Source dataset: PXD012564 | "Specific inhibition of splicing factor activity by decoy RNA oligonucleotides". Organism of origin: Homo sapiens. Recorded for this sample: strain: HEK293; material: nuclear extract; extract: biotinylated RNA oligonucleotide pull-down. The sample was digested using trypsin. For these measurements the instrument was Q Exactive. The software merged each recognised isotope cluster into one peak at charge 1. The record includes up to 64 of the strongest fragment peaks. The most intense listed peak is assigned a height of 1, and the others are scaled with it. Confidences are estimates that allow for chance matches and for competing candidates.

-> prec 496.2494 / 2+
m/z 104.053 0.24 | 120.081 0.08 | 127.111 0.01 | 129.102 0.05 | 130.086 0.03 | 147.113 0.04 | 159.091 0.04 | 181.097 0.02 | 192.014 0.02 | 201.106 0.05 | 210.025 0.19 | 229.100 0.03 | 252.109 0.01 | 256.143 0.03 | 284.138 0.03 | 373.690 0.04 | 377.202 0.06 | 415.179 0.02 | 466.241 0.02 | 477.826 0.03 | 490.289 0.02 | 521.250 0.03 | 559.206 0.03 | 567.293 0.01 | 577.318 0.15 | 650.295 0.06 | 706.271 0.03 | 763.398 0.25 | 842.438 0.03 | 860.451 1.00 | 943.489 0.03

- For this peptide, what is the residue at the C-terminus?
  K, lysine.

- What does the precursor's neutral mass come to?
  The m/z less the proton mass (1.00728), all multiplied by 2, is 990.484 Da.

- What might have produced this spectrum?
  MPWSITEK
ID confidence: almost certain
Alternatives: none in contention

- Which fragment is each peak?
  147.113	y1 +K
377.202	y3 +TE
490.289	y4 +I
577.318	y5 +S
763.398	y6 +W
860.451	y7 +P
229.100	b2 +MP
415.179	b3 +W
129.102	y1-H2O
130.086	y1-NH3
373.690	y6-NH3++
842.438	y7-H2O
201.106	a2
256.143	int PW-CO
284.138	int PW
104.053	immonium M
159.091	immonium W

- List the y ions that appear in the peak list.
  y1, y3, y4, y5, y6 and y7.

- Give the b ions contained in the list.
  b2 and b3.